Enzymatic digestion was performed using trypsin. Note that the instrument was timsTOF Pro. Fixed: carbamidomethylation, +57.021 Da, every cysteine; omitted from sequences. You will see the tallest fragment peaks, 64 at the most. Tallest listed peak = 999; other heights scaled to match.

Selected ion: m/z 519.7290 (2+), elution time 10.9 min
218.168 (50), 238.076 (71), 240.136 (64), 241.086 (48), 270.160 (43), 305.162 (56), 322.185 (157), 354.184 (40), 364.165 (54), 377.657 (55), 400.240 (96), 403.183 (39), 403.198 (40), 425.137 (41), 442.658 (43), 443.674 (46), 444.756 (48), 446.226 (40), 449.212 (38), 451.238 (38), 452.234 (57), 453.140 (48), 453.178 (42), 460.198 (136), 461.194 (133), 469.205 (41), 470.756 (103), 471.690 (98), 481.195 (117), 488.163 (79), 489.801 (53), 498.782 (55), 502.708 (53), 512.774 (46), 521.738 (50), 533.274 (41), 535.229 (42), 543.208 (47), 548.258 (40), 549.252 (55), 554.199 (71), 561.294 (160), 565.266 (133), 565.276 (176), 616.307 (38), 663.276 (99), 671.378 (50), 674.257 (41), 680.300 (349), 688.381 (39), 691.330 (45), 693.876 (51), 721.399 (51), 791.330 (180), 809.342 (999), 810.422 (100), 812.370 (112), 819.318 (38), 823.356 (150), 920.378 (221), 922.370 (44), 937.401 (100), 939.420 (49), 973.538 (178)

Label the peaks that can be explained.
y2 +FR at 322.185, y4 +NE at 565.276, y5 +D at 680.300, y6 +E at 809.342, y7 +Q at 937.401, y7²⁺ at 469.205, y2-NH3 at 305.162, y5-NH3 at 663.276, y6-H2O at 791.330, y7-NH3 at 920.378, y7-H2O²⁺ at 460.198, int(EDNE) at 488.163

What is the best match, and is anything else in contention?
TQEDNEFR
Reliability: very high

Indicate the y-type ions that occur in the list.
y2, y4, y5, y6 and y7.

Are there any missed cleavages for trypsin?
No site was missed.